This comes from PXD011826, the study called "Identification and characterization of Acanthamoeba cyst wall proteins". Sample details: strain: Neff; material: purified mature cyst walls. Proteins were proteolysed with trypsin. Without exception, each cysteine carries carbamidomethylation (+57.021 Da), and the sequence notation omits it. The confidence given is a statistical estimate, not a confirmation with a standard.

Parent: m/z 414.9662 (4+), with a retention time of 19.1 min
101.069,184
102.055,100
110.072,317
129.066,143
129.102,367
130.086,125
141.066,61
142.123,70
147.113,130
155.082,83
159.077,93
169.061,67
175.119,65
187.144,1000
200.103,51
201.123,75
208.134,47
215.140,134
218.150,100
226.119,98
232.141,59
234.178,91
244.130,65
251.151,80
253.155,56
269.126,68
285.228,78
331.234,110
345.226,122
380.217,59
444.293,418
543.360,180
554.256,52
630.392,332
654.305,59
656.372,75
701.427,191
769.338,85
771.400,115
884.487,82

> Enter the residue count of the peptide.
15 residues in total.

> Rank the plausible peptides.
TIEGEDKLDTSHLAK, 0.99

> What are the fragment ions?
147.113 y1, 218.150 y2, 331.234 y3, 656.372 y6, 771.400 y7, 884.487 y8, 215.140 b2, 129.102 y1-H2O, 130.086 y1-NH3, 201.123 y2-NH3, 187.144 a2, 102.055 imm. E, 110.072 imm. H

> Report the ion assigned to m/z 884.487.
m/z 884.487: y8, the last 8 residues (LDTSHLAK), charge 1+.

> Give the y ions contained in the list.
y1, y2, y3, y6, y7 and y8.